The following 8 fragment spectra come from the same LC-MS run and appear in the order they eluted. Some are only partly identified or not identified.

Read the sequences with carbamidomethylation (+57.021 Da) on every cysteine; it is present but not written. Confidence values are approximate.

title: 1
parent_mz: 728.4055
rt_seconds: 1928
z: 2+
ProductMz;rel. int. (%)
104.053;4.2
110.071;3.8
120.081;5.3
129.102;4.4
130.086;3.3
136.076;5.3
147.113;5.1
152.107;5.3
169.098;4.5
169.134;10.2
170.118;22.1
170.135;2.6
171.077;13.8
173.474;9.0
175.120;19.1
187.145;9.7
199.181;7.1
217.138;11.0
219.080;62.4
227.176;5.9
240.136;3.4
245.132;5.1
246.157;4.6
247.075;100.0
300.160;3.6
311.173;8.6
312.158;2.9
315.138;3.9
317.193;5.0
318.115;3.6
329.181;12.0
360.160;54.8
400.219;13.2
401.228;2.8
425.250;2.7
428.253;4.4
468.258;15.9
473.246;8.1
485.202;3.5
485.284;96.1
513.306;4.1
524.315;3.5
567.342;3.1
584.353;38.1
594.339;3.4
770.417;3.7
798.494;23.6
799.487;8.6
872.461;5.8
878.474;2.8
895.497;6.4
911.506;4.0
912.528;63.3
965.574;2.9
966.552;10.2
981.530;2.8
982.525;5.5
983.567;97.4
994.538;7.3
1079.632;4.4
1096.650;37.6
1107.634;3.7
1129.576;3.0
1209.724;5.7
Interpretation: DMLLANK(hib)VPAAAR
Certainty: 90%
Other contenders: none found
Formula: C63H110N18O19S; Order not fixed by the main ion series: D1-M2, N6-K7, P9-A10
Interpreted peaks:
104.053: immonium M
169.098: internal PA
175.120: y1+
199.181: internal LL-CO
217.138: internal ML-CO
219.080: a2+
227.176: internal LL
240.136: internal PAA
245.132: internal ML
246.157: y2+
247.075: b2+
311.173: internal PAAA
317.193: y3+
329.181: internal NK(hib)
360.160: b3+
400.219: internal ANK(hib)
428.253: internal NK(hib)V
468.258: y5-NH3+
473.246: b4+
485.284: y5+
513.306: internal LANK(hib)
584.353: y6+
872.461: b7+
895.497: y8-NH3+
912.528: y8+
983.567: y9+
1079.632: y10-NH3+
1096.650: y10+

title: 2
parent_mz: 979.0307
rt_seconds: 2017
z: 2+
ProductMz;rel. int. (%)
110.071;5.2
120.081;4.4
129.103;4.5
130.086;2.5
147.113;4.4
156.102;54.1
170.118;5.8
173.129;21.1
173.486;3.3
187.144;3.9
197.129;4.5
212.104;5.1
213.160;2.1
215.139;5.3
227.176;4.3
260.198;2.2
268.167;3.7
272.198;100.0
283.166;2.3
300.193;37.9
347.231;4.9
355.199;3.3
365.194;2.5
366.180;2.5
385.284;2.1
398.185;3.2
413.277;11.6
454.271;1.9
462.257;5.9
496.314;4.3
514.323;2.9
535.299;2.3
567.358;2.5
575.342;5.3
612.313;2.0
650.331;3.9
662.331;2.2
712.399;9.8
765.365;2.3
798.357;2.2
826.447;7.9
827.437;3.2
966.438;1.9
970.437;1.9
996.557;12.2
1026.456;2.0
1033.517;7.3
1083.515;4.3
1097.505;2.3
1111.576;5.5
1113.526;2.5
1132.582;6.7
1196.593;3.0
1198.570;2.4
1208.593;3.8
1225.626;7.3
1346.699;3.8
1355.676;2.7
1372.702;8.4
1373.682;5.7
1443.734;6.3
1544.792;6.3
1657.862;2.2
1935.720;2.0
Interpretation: K(lac)VITAFNDGLNHLDSLK
Certainty: 90%
Other contenders: none found
Formula: C87H141N23O28; Order not fixed by the main ion series: K1-V2, G9-L10
Interpreted peaks:
110.071: immonium H
120.081: immonium F
129.103: y1-H2O+
130.086: y1-NH3+
147.113: y1+
173.129: a1+
187.144: internal IT-CO
197.129: internal IT-H2O
213.160: internal VI
215.139: internal IT
260.198: y2+
272.198: a2+
283.166: b2-NH3+
300.193: b2+
347.231: y3+
365.194: internal LNH
366.180: internal HLD
385.284: a3+
413.277: b3+
462.257: y4+
496.314: b4-H2O+
514.323: b4+
567.358: b5-H2O+
575.342: y5+
712.399: y6+
826.447: y7+
996.557: y9+
1111.576: y10+
1208.593: y11-NH3+
1225.626: y11+
1355.676: y12-NH3+
1372.702: y12+
1443.734: y13+
1544.792: y14+
1657.862: y15+

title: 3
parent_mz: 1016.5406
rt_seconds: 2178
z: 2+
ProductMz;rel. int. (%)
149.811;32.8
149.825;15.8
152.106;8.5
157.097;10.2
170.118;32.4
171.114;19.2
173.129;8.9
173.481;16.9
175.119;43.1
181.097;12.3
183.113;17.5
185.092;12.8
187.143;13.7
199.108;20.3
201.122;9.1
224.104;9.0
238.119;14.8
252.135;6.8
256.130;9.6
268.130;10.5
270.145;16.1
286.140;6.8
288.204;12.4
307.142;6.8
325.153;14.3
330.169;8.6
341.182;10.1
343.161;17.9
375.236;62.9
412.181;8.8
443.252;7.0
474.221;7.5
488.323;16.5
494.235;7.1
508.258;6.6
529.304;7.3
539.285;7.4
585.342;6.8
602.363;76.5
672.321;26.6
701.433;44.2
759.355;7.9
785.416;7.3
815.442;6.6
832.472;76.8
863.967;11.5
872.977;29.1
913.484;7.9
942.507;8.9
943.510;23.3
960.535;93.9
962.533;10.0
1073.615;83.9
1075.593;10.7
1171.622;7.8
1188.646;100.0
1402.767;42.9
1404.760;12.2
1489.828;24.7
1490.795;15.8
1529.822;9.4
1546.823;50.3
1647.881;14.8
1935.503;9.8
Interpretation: ISSPTGSK(hib)DLQMVNISLR
Certainty: 90%
Other contenders: none found
Formula: C86H150N24O30S; Order not fixed by the main ion series: I1-S2, G6-S7
Interpreted peaks:
157.097: internal SP-CO
171.114: internal PT-CO
173.129: a2+
175.119: y1+
181.097: internal PT-H2O
183.113: b2-H2O+
185.092: internal SP
199.108: internal PT
201.122: b2+
238.119: internal PTG-H2O
256.130: internal PTG
268.130: internal SPT-H2O
270.145: b3-H2O+
286.140: internal SPT
288.204: y2+
330.169: internal K(hib)D
343.161: internal SPTG
375.236: y3+
443.252: internal K(hib)DL
474.221: internal GSK(hib)D
488.323: y4+
585.342: y5-NH3+
602.363: y5+
672.321: internal PTGSK(hib)D
701.433: y6+
815.442: y7-NH3+
832.472: y7+
863.967: y15-H2O++
872.977: y15++
943.510: y8-NH3+
960.535: y8+
1073.615: y9+
1171.622: y10-NH3+
1188.646: y10+
1402.767: y11+
1546.823: y13+
1647.881: y14+

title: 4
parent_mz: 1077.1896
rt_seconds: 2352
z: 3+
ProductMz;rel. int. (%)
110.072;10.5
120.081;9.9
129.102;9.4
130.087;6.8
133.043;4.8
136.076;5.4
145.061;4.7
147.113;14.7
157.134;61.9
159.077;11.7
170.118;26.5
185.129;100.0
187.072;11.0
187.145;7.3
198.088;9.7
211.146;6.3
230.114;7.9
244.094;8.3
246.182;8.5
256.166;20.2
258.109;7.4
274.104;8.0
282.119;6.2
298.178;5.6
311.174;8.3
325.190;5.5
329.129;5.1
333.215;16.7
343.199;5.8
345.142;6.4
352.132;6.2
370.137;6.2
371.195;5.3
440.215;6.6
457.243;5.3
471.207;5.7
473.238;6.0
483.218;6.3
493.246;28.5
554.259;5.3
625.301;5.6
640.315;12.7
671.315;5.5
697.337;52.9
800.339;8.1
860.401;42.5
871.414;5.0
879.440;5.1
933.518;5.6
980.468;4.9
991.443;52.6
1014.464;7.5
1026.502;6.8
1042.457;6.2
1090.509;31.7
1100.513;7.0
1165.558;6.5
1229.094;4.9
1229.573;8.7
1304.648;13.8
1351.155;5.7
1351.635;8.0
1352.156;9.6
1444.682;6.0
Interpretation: LAASGEGGLQELSGHFENQK(hib)VMYGFCSVK
Certainty: 90%
Other contenders: none found
Formula: C141H217N37O46S2; Order not fixed by the main ion series: L1-A2, G5-E6, G7-G14, H15-Q19
Interpreted peaks:
110.072: immonium H
120.081: immonium F
129.102: y1-H2O+
130.087: y1-NH3+
133.043: immonium C(cam)
136.076: immonium Y
145.061: internal SG
147.113: y1+
157.134: a2+
159.077: internal AS
185.129: b2+
187.072: internal GE
230.114: internal AAS
244.094: internal EN
246.182: y2+
256.166: b3+
258.109: internal QE
274.104: internal SGE
282.119: internal SGH
325.190: b4-H2O+
333.215: y3+
343.199: b4+
345.142: internal ASGE
352.132: internal MYG
371.195: internal LQE
457.243: internal NQK(hib)
493.246: y4+
625.301: b8-H2O+
640.315: y5+
697.337: y6+
860.401: y7+
980.468: y15++
991.443: y8+
1090.509: y9+
1100.513: y18-NH3++
1304.648: y10+
1351.155: y23++

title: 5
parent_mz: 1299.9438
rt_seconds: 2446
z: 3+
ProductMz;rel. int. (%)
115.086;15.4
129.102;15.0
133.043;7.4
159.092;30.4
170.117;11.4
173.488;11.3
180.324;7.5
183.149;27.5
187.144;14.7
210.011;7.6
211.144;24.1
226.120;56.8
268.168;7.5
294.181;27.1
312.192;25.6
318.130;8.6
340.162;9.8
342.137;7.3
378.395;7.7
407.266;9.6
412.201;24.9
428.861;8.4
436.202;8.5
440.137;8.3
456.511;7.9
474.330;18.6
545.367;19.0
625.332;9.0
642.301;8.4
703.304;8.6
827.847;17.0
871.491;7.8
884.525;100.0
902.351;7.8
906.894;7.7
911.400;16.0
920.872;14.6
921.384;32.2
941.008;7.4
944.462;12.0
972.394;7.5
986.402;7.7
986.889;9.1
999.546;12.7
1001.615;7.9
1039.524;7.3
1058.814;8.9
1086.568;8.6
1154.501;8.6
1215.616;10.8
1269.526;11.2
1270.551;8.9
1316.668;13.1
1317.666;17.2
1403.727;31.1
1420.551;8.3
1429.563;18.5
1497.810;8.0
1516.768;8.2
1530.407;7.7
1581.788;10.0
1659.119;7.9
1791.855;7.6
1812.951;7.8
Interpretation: KFCASGPYGGEDCPQWMVPITISTSEDPNQAK(hib)LK
Certainty: 35%
Other contenders: none of these (confidence 65%)
Interpreted peaks:
129.102: y1-H2O+
133.043: immonium C(cam)
159.092: immonium W
294.181: internal PIT-H2O
312.192: internal PIT
318.130: internal TSE
340.162: internal PNQ
412.201: internal PQW
436.202: b3+
474.330: y3+
545.367: y4+
625.332: internal PNQAK(hib)
827.847: b15++
884.525: y7+
911.400: b8+
920.872: b16++
986.402: b17++
999.546: y8+
1154.501: b11+
1215.616: y10+
1269.526: b12+
1316.668: y11+
1317.666: y11+ isotope
1403.727: y12+
1429.563: b13+
1516.768: y13+

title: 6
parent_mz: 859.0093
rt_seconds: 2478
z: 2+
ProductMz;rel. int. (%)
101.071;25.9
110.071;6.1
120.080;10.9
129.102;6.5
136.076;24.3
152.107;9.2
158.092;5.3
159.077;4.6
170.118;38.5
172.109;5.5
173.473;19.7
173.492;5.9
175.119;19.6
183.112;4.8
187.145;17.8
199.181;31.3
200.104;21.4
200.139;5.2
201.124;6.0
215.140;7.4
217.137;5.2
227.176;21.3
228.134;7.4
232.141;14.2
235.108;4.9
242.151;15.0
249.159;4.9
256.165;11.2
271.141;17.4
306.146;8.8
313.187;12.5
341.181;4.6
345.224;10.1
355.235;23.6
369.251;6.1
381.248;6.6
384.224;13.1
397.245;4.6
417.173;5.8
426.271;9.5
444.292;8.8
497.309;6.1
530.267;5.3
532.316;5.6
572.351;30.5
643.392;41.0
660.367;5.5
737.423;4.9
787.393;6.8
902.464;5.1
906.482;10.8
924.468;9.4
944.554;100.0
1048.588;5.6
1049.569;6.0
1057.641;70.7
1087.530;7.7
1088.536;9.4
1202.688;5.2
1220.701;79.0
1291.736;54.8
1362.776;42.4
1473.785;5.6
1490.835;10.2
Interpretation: LLQAAYLSK(hib)AGAVLGR
Certainty: 90%
Other contenders: none found
Formula: C78H133N21O22; Order not fixed by the main ion series: S8-K9
Interpreted peaks:
101.071: immonium Q
136.076: immonium Y
158.092: y1-NH3+
172.109: internal QA-CO
175.119: y1+
183.112: internal LS-H2O
199.181: a2+
200.104: internal QA
201.124: internal LS
227.176: b2+
228.134: internal GAV
232.141: y2+
235.108: internal AY
242.151: internal LQ
271.141: internal QAA
306.146: internal AAY
313.187: internal LQA
345.224: y3+
355.235: b3+
384.224: internal LQAA
426.271: b4+
444.292: y4+
497.309: b5+
572.351: y6+
643.392: y7+
660.367: b6+
944.554: y9+
1057.641: y10+
1202.688: b11+
1220.701: y11+
1291.736: y12+
1362.776: y13+
1490.835: y14+

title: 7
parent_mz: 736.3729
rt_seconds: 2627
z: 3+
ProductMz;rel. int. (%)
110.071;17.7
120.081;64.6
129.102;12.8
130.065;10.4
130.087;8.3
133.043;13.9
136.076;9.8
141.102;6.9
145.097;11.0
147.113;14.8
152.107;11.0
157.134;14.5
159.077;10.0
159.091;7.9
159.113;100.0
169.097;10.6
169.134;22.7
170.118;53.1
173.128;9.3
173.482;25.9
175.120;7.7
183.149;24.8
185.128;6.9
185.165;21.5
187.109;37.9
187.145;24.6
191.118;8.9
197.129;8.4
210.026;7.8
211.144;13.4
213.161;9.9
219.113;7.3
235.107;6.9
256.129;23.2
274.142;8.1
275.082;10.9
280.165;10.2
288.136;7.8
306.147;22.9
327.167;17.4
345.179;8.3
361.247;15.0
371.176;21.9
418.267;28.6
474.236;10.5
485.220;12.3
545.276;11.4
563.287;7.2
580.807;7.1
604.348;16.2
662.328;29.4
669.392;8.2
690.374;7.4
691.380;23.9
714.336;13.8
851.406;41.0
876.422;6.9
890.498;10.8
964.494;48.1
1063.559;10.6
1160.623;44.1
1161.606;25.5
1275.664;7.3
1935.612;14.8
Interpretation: SVSAFAPICNPVLCSWGK(hib)K
Certainty: 90%
Other contenders: none found
Formula: C99H155N25O28S2; Order not fixed by the main ion series: S1-V2, F5-A6, P7-N10
Interpreted peaks:
120.081: immonium F
129.102: y1-H2O+
130.087: y1-NH3+
133.043: immonium C(cam)
147.113: y1+
159.077: internal SA
159.091: immonium W
159.113: a2+
169.097: b2-H2O+
169.134: internal PV-CO
183.149: internal PI-CO
185.165: internal VL-CO
187.109: b2+
191.118: internal AF-CO
197.129: internal PV
211.144: internal PI
213.161: internal VL
219.113: internal AF
256.129: b3-H2O+
274.142: b3+
275.082: internal CN
288.136: internal SAF-H2O
306.147: internal SAF
327.167: b4-H2O+
345.179: b4+
361.247: y2+
371.176: internal PIC
418.267: y3+
474.236: b5-H2O+
485.220: internal PICN
545.276: b6-H2O+
563.287: b6+
580.807: y9++
604.348: y4+
691.380: y5+
851.406: y6+
964.494: y7+
1063.559: y8+
1160.623: y9+

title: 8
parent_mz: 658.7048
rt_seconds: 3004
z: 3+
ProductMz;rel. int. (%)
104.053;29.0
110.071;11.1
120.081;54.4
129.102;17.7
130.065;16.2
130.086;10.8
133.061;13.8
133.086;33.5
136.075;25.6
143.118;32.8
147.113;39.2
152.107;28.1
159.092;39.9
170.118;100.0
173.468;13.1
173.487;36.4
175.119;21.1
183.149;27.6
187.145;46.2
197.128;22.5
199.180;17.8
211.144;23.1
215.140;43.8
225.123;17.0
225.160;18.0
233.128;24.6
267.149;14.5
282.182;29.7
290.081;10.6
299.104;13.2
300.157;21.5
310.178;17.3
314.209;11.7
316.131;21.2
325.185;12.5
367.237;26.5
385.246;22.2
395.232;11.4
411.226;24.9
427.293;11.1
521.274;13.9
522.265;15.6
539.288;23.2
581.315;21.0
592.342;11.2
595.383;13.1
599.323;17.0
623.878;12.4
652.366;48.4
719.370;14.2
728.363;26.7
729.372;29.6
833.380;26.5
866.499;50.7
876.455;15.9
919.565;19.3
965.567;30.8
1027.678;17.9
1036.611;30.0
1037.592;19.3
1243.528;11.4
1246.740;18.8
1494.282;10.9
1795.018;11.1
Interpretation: ELGIWEPLAVK(hib)LQTYK
Certainty: 90%
Other contenders: none found
Formula: C94H148N20O26; Order not fixed by the main ion series: E1-G3, I4-W5, P7-L8
Interpreted peaks:
129.102: y1-H2O+
130.086: y1-NH3+
136.075: immonium Y
147.113: y1+
159.092: immonium W
215.140: a2+
225.123: b2-H2O+
282.182: internal PLA
300.157: b3+
310.178: y2+
385.246: internal AVK(hib)
395.232: b4-H2O+
411.226: y3+
427.293: internal VK(hib)L
521.274: y4-H2O+
522.265: y4-NH3+
539.288: y4+
581.315: b5-H2O+
595.383: internal PLAVK(hib)
599.323: b5+
623.878: y10++
652.366: y5+
728.363: b6+
866.499: y6+
965.567: y7+
1036.611: y8+
1246.740: y10+

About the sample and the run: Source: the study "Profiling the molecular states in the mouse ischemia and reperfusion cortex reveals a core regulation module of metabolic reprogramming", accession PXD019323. Organism of origin: Mus musculus. The peptides come from proteins digested with trypsin. The peptide ions were fragmented by HCD; the mass spectrometer was Q Exactive Plus.